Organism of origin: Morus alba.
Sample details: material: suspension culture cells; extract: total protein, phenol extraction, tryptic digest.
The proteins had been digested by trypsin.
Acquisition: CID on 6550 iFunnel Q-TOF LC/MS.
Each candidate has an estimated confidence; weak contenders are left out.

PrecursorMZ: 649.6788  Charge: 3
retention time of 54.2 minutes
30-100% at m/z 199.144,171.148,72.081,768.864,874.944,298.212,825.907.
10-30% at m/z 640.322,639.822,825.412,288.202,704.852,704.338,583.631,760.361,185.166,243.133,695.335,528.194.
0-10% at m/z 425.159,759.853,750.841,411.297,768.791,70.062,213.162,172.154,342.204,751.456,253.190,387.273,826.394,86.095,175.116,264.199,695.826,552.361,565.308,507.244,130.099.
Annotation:
* 175.116 = y1
* 288.202 = y2
* 387.273 = y3
* 751.456 = y7
* 639.822 = y12 2+
* 704.338 = y13 2+
* 768.864 = y14 2+
* 825.412 = y15 2+
* 874.944 = y16 2+
* 583.631 = y16 3+
* 199.144 = b2
* 298.212 = b3
* 411.297 = b4
* 695.826 = b13 2+
* 695.335 = y13-H2O 2+
* 759.853 = y14-H2O 2+
* 760.361 = y14-NH3 2+
* 171.148 = a2
* 243.133 = IE internal
* 342.204 = VIE internal
* 528.194 = PDEAD internal
* 70.062 = imm(P)
* 72.081 = imm(V)
* 86.095 = imm(L/I)
* 640.322 = y12 2+ iso1
* 825.907 = y15 2+ iso1
Candidates, best first:
  VVVIEEPDEADHGAVVLR	99%
Modifications: none; Molecular formula: C85H139N23O29; Theoretical neutral mass: 1946.0109 Da; Precursor mass error: +1.9 ppm; Explained intensity: 84%; Bond coverage: 10 of 17; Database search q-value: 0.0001; From protein: BAG family molecular chaperone regulator 7 (L484_003384, W9S1M7); Residues the ladder does not order: P7-D11, H12-G13, A14-V15